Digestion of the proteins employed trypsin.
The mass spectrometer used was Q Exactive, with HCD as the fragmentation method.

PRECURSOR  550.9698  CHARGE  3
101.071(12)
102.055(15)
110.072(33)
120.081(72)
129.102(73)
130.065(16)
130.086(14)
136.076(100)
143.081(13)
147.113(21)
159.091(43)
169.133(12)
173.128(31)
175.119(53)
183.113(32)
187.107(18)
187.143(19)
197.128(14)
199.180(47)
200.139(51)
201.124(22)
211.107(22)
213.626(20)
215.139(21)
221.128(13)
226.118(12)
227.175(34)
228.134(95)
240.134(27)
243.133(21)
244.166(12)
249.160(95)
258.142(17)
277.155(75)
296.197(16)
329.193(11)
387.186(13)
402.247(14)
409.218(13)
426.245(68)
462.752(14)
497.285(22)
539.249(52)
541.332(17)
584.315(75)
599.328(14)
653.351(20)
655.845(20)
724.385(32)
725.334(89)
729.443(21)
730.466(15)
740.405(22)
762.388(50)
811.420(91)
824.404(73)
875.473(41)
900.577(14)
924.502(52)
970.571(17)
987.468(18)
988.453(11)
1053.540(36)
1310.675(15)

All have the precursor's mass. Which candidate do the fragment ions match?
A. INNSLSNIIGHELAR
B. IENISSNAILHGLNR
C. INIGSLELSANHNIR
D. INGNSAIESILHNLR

Answer: C

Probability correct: 99%
Ions assigned:
228.134,b2
811.420,y7
175.119,y1
924.502,y8
200.139,a2
1053.540,y9
110.072,H immonium
724.385,y6
211.107,b2-NH3
653.351,y5
655.845,y12++
1310.675,y12
102.055,E immonium
402.247,y3
462.752,y8++
387.186,int(GSLE)